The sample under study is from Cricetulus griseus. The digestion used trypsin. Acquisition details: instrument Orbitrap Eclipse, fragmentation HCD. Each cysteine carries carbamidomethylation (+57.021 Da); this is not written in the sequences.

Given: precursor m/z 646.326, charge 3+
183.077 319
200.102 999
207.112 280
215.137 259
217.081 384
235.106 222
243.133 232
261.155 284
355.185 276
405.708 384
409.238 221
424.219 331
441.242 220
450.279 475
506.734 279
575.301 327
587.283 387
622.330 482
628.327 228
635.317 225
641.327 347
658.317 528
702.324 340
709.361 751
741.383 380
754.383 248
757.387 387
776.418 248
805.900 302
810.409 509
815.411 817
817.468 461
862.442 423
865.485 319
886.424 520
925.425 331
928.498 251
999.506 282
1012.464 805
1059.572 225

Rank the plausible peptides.
AQIQAQNPSIEVAYYNK (confident, 99%)

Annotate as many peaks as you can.
261.16 is y2 | 424.22 is y3 | 587.28 is y4 | 658.32 is y5 | 757.39 is y6 | 886.42 is y7 | 999.51 is y8 | 200.10 is b2 | 441.24 is b4 | 754.38 is b7 | 183.08 is b2-NH3 | 622.33 is b6-H2O
Probably co-isolated: TDLEKDIISDTSGDFRK, charge 3, m/z 647.32; its peaks: 217.08 is b2 | 450.28 is y3 | 702.32 is b6 | 709.36 is y6 | 810.41 is y7 | 815.41 is b7 | 928.50 is b8 | 1012.46 is y9